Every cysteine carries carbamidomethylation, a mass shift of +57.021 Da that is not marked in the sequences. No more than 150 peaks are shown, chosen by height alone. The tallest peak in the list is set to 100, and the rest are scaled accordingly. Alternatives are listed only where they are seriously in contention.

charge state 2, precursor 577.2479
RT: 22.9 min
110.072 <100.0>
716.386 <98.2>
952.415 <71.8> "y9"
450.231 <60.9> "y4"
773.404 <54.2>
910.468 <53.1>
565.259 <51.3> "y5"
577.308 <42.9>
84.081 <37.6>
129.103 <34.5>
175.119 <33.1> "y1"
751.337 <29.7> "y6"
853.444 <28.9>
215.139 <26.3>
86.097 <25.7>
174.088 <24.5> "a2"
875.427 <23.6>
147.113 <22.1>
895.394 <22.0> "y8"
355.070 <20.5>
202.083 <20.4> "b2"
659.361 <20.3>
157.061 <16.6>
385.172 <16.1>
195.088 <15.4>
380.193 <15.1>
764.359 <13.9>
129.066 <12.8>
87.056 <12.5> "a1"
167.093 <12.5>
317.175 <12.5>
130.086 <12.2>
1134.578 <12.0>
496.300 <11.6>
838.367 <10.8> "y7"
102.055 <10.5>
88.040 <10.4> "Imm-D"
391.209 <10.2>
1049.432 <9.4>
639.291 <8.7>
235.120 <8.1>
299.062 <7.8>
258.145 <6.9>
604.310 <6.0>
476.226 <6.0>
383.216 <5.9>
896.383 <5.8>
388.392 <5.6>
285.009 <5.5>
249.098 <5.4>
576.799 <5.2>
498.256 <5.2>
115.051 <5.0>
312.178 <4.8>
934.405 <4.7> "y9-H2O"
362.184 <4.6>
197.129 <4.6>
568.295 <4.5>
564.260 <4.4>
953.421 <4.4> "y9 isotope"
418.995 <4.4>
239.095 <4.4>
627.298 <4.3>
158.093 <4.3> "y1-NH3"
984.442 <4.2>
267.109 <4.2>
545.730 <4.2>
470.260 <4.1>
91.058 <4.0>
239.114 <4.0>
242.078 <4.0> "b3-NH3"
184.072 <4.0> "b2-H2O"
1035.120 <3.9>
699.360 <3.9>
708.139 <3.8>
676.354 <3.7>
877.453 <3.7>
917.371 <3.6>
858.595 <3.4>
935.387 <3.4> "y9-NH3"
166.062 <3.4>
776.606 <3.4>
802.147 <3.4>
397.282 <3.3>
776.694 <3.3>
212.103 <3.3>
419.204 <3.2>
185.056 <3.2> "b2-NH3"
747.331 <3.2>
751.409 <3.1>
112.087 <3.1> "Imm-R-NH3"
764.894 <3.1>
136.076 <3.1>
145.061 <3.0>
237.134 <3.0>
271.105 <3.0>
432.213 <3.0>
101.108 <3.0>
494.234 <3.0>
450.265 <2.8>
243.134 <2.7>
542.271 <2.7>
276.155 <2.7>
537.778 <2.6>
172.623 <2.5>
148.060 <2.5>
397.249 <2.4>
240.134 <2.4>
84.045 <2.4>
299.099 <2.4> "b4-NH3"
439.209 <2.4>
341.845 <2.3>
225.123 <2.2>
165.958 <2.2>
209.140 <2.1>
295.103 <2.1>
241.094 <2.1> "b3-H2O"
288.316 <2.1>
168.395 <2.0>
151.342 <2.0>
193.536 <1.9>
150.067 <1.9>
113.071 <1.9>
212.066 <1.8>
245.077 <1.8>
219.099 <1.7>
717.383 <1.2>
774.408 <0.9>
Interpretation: NSGGSWDSSTR, 0.99
Calculated mass: 1152.4796 Da
Share of listed intensity explained: 27%
Further peaks fit a co-eluting peptide: EIGHGYLAHR/2 at m/z 576.80, with 243.13: b2; 312.18: y2; 383.22: y3; 494.23: b5; 496.30: y4; 659.36: y5; 716.39: y6; 853.44: y7; 910.47: y8

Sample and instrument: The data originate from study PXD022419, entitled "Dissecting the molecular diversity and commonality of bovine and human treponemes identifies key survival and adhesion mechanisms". Protease: trypsin. MS/MS acquired on Q Exactive.